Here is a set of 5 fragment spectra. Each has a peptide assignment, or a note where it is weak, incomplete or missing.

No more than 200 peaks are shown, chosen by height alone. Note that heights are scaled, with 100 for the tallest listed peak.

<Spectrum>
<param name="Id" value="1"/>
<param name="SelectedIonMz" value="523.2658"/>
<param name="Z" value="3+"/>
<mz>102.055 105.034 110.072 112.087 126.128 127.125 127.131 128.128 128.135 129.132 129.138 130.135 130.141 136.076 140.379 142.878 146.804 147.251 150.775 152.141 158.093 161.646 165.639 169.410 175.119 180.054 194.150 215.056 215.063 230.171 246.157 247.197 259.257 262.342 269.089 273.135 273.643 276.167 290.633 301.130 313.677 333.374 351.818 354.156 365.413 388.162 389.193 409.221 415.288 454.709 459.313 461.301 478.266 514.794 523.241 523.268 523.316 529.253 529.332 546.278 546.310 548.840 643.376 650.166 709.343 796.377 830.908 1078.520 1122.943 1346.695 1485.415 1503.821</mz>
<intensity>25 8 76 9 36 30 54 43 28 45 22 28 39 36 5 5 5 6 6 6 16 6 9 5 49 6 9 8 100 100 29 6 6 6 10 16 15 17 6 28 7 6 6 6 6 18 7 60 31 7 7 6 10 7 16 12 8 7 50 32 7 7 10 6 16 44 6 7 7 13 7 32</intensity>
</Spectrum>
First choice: K[TMT6plex]GNNESYHYAR
Match confidence: high
Runners-up: none in contention
Fragment ions: cleaved tag (230.171), immonium H (110.072), y3 (409.221), reporter ion (127.131), b3 (529.332), y1 (175.119), reporter ion (129.132), y6 (796.377), reporter ion (128.128), reporter ion (130.141), immonium Y (136.076), reporter ion (126.128), y4 (546.278), b2 (415.288), reporter ion (127.125), y2 (246.157), internal YH (301.130), reporter ion (128.135), reporter ion (130.135), immonium E (102.055), reporter ion (129.138), internal SYH (388.162), y5 (709.343), internal YH-CO (273.135), y1-NH3 (158.093), y4++ (273.643), prec+++ (523.268), b4 (643.376), immonium R-NH3 (112.087), y4-NH3 (529.253), b4-NH3++ (313.677)

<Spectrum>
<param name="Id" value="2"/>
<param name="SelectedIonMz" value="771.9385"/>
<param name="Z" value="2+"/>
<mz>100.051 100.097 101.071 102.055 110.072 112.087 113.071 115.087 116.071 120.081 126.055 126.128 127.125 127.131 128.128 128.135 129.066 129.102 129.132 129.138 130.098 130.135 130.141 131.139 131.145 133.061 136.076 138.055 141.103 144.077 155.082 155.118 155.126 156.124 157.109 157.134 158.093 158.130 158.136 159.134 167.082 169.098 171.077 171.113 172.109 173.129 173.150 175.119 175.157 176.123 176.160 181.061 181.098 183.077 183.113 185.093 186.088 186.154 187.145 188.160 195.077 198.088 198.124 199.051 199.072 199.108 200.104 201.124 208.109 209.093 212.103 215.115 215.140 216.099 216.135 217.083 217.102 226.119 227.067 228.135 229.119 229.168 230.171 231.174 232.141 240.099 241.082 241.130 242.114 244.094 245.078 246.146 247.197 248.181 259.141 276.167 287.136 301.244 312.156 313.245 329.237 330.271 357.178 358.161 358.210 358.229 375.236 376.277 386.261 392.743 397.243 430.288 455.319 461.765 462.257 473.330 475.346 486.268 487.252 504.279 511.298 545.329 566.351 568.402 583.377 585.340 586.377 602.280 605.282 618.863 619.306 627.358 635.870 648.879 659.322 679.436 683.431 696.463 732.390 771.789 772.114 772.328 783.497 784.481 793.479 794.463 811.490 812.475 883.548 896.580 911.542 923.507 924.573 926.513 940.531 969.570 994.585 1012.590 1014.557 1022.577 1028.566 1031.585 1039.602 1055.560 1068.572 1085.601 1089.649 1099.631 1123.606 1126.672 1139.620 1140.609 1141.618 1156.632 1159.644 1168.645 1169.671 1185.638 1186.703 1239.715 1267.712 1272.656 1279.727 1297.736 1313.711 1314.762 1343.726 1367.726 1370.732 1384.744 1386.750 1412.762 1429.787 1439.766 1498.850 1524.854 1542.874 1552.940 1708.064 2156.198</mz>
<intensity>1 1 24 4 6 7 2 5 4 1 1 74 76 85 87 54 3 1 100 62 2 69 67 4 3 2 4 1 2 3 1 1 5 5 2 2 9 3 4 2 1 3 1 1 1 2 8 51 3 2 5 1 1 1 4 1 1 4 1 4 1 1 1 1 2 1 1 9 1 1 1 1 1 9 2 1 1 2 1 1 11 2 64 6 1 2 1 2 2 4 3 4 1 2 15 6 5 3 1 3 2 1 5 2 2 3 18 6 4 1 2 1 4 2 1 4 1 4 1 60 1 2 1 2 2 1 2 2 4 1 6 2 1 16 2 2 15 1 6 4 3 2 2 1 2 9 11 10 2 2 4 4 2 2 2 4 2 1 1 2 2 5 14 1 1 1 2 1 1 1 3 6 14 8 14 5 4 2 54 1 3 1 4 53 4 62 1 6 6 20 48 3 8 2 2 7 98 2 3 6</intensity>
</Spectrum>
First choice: LDQPK[TMT6plex]LDEVTR
Match confidence: very high
Runners-up: none in contention
Fragment ions: reporter ion (129.132), prec (1542.874), reporter ion (128.128), reporter ion (127.131), reporter ion (127.125), reporter ion (126.128), reporter ion (130.135), reporter ion (130.141), cleaved tag (230.171), y9 (1314.762), reporter ion (129.138), y4 (504.279), reporter ion (128.135), y8 (1186.703), y9-NH3 (1297.736), y1 (175.119), immonium Q (101.071), y3 (375.236), y9-H2O++ (648.879), y2-NH3 (259.141), internal PK[TMT6plex]LD (683.431), b7 (1039.602), b5 (811.490), b2 (229.119), internal PK[TMT6plex]LDE (812.475), b5-NH3 (794.463), y1-NH3 (158.093), internal DQ-CO (216.099), a2 (201.124), y10 (1429.787), immonium R-NH3 (112.087), cleaved tag 13C (231.174), y6 (732.390), y2 (276.167), y5 (619.306), b3 (357.178), b8 (1168.645), internal DQ (244.094), immonium E (102.055), reporter ion (131.139), y8-NH3 (1169.671), internal PK[TMT6plex] (455.319), internal PK[TMT6plex]LDEV (911.542), y4-H2O (486.268), reporter ion (131.145), y10-NH3 (1412.762), b9 (1267.712), internal DE (245.078), y3-NH3 (358.210), b6 (924.573), internal QPK[TMT6plex] (583.377), b5-H2O++ (397.243), y7++ (545.329), b5-H2O (793.479), y1 13C (176.123), y5-NH3 (602.280), y7 (1089.649), internal PK[TMT6plex]L (568.402), internal K[TMT6plex]LD (586.377), y1-H2O (157.109), a6 (896.580), a5 (783.497), b7-NH3 (1022.577), internal QP (226.119), internal LDE (358.161), y8-NH3++ (585.340), internal DE-H2O (227.067), internal DQ-CO 13C (217.102), a9 (1239.715), y4-NH3 (487.252), internal DE-CO (217.083), b7-H2O++ (511.298), internal QP-CO (198.124), internal QPK[TMT6plex]L (696.463)

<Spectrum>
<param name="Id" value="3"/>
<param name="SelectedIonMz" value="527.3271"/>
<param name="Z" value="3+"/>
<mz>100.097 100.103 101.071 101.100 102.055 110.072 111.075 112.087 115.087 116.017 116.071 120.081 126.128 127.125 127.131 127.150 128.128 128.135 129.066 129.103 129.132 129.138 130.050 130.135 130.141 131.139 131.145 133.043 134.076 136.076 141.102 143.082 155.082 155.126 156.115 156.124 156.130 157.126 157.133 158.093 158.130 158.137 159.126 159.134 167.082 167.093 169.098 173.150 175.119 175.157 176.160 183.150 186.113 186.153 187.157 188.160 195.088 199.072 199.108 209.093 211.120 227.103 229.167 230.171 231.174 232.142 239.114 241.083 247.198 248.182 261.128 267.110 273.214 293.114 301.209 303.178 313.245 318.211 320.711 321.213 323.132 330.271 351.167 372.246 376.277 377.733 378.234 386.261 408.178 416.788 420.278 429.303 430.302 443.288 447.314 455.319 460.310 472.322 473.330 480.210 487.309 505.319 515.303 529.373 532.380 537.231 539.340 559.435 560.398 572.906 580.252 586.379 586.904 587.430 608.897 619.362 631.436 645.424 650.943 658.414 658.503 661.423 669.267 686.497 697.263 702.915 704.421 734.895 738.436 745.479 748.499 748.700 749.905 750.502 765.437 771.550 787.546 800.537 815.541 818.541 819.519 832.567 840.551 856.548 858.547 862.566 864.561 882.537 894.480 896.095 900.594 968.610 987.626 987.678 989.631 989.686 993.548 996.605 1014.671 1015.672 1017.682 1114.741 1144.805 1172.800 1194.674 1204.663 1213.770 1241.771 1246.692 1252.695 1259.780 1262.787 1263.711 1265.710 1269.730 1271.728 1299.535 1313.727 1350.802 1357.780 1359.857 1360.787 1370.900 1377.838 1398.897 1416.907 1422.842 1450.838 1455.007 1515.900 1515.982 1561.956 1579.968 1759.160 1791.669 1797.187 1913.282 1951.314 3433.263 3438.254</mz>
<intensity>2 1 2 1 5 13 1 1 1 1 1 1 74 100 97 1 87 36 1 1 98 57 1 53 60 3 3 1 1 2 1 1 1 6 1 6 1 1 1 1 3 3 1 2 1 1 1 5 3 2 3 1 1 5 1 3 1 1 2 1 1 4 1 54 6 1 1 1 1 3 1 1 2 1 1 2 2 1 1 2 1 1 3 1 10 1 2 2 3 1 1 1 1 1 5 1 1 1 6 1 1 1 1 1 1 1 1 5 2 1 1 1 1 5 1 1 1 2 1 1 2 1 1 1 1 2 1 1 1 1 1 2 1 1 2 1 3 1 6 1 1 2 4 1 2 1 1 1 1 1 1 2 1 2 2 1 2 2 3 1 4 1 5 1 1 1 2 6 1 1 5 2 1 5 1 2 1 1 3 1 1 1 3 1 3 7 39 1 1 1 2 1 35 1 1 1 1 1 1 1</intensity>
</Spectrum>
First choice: [TMT6plex]-K[TMT6plex]VEK[TMT6plex]PEY
Match confidence: low
Runners-up: none in contention
Fragment ions: reporter ion (127.125), reporter ion (129.132), reporter ion (127.131), reporter ion (128.128), reporter ion (126.128), reporter ion (130.141), reporter ion (129.138), cleaved tag (230.171), reporter ion (130.135), reporter ion (128.135), prec (1579.968), cleaved tag 13C (231.174), b3 (815.541), a1 (559.435), a4 (1144.805), immonium E (102.055), b1 (587.430), reporter ion (131.139), a6 (1370.900), a3 (787.546), y3 (408.178), b6 (1398.897), reporter ion (131.145), immonium Y (136.076), a2 (658.503), y6 (993.548), y4 (765.437), b4 (1172.800), b2 (686.497), y2-H2O (293.114), y5 (894.480), b4++ (586.904)

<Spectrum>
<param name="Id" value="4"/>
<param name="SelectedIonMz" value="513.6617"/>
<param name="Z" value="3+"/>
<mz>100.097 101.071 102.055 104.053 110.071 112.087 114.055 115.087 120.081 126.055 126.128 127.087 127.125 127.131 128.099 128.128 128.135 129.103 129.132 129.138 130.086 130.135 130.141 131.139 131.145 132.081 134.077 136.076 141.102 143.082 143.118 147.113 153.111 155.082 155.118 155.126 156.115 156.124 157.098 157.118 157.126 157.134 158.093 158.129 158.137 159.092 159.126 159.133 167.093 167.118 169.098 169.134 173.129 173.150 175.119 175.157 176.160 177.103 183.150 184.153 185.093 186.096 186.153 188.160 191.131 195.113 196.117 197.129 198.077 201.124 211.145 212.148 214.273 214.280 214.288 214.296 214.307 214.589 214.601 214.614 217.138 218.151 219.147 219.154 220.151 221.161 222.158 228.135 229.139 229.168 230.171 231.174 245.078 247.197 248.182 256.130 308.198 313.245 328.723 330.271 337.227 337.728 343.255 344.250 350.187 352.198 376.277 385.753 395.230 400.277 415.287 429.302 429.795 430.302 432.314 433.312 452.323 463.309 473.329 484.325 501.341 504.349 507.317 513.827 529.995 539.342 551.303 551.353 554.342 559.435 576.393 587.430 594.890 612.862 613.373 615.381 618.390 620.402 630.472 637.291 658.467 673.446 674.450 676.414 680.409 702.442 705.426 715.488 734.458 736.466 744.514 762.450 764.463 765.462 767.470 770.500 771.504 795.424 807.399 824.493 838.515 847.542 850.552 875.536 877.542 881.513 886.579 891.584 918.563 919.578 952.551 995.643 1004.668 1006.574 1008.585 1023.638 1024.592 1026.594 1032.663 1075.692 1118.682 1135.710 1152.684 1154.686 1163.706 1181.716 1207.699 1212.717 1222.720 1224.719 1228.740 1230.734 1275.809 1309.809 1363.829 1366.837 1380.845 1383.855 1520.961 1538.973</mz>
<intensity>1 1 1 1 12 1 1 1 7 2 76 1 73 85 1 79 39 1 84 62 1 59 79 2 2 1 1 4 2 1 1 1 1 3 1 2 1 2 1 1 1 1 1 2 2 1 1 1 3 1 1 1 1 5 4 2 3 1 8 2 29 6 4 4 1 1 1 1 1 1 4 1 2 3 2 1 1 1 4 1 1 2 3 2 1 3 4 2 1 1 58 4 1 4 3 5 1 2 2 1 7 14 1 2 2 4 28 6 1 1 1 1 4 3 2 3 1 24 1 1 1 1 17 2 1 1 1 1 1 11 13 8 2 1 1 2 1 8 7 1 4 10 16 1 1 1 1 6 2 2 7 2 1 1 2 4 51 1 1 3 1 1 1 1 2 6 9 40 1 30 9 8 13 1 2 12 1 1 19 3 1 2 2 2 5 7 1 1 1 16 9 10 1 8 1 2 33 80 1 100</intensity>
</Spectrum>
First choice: [TMT6plex]-K[TMT6plex]AGGFLMK[TMT6plex]
Match confidence: very high
Runners-up: none in contention
Fragment ions: prec (1538.973), reporter ion (127.131), reporter ion (129.132), reporter ion (130.141), reporter ion (128.128), reporter ion (126.128), reporter ion (127.125), reporter ion (129.138), reporter ion (130.135), cleaved tag (230.171), a5 (891.584), reporter ion (128.135), b5 (919.578), y1 (376.277), b6 (1032.663), y2 (507.317), a6 (1004.668), a1 (559.435), y7 (952.551), b1 (587.430), y3 (620.402), a2 (630.472), immonium F (120.081), b3 (715.488), y6 (881.513), b7 (1163.706), b2 (658.467), cleaved tag 13C (231.174), y5 (824.493), reporter ion (131.139), y4 (767.470), reporter ion (131.145), a7 (1135.710), immonium M (104.053)

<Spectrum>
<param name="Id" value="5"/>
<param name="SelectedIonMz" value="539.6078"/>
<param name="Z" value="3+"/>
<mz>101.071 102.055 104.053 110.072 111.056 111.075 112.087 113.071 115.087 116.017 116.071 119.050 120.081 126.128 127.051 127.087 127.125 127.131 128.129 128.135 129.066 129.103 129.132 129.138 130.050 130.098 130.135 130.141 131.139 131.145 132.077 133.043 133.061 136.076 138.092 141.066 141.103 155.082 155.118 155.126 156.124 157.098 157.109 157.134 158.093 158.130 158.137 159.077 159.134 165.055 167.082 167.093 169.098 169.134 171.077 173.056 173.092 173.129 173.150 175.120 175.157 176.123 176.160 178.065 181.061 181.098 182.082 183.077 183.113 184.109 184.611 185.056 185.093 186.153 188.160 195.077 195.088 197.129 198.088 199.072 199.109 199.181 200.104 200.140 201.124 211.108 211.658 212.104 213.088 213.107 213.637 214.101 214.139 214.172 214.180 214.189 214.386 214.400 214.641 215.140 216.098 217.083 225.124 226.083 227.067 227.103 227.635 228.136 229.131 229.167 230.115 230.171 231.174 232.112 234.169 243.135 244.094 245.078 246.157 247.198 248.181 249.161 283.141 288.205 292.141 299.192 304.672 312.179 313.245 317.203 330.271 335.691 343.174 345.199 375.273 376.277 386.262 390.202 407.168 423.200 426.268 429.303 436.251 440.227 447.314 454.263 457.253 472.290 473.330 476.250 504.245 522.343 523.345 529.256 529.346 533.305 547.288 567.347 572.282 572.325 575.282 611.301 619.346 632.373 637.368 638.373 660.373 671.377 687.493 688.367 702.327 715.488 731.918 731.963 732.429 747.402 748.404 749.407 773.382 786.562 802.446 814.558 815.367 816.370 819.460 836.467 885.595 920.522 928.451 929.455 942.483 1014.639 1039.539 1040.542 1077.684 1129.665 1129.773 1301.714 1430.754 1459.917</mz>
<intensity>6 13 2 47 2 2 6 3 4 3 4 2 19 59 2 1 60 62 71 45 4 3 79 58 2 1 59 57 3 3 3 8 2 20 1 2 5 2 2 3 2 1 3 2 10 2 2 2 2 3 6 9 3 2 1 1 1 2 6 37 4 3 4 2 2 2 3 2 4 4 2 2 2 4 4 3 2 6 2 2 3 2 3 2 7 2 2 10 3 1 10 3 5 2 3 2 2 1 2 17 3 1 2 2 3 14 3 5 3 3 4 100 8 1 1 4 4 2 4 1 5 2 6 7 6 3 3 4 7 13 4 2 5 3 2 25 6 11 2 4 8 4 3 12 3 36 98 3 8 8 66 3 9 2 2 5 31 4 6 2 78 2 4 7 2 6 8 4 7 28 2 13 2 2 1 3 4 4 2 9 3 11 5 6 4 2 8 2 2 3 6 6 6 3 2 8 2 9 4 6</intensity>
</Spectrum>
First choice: [TMT6plex]-C[Carbamidomethyl]NAIINEDPNAR at M+1
Match confidence: very high
Runners-up: none in contention
Fragment ions: cleaved tag (230.171), y4 (457.253), reporter ion (129.132), b3 (575.282), reporter ion (128.129), b2 (504.245), reporter ion (127.131), reporter ion (127.125), reporter ion (130.135), reporter ion (126.128), reporter ion (129.138), reporter ion (130.141), reporter ion (128.135), y1 (175.120), a3 (547.288), b4 (688.367), immonium E (102.055), y4-NH3 (440.227), b1 (390.202), y1-NH3 (158.093), a4 (660.373), immonium C(cam) (133.043), cleaved tag 13C (231.174), a2 (476.250), y7 13C (816.370), immonium R-NH3 (112.087), y5 (572.282), internal PNA (283.141), y3-NH3 (343.174), y7 (815.367), y2 (246.157), y1 13C (176.123), y4++ (229.131), y8 13C (929.455), reporter ion (131.145), reporter ion (131.139), y1-H2O (157.109), y8 (928.451)

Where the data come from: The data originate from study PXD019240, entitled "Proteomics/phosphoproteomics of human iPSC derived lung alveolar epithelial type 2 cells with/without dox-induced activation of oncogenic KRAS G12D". Sample from Homo sapiens. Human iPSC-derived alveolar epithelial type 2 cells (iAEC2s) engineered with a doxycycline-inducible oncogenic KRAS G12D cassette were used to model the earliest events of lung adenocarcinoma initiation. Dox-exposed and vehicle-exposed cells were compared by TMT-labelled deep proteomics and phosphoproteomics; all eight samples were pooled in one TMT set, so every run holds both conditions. The digestion used trypsin. Data were collected on Q Exactive HF-X. These are deconvoluted peaks, so an ion of higher charge, the precursor included, can appear at its 1+ m/z.